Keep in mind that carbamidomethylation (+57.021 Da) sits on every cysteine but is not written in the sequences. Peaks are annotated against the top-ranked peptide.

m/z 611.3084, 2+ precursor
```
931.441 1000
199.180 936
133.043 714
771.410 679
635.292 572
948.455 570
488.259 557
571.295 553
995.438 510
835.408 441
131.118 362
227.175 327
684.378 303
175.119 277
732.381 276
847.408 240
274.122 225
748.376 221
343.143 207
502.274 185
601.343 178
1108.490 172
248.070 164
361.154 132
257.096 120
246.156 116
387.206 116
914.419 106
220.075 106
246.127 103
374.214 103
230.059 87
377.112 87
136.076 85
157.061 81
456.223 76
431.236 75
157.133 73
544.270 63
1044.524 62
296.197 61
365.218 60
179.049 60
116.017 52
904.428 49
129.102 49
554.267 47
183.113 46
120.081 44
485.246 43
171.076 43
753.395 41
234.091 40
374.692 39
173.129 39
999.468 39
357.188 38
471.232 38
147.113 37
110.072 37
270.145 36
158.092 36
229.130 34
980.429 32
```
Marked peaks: 175.119 (y1+) | 246.156 (y2+) | 374.214 (y3+) | 431.236 (y4+) | 488.259 (y5+) | 635.292 (y6+) | 748.376 (y7+) | 374.692 (y7++) | 835.408 (y8+) | 995.438 (y9+) | 227.175 (b2+) | 387.206 (b3+) | 158.092 (y1-NH3+) | 229.130 (y2-NH3+) | 357.188 (y3-NH3+) | 471.232 (y5-NH3+) | 571.295 (y6-CH4SO+) | 684.378 (y7-CH4SO+) | 771.410 (y8-CH4SO+) | 931.441 (y9-CH4SO+) | 1044.524 (y10-CH4SO+) | 456.223 (b4-H2O+) | 199.180 (a2+) | 343.143 (int(LCS-H2O)) | 361.154 (int(LCS)) | 133.043 (immonium C(cam))
Putative peptide: LLCSIM(ox)GGQAR
Confidence in the match: confident
Chemical formula: C49H88N16O16S2
Explained intensity: 66%
Precursor neutral mass: 1220.602 Da
Residues whose order the peaks leave open: none

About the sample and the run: Species listed for the study: Spodoptera frugiperda and Trichoplusia ni. Recorded for this sample: strain: Sf21; material: cells; extract: tryptic peptides, high pH reversed-phase prefractionated; method: MaxQuant Andromeda peak list, HCD FTMS. Digested with trypsin. Peaks come from MaxQuant's processed lists, in which most multiply charged fragments are given as 1+.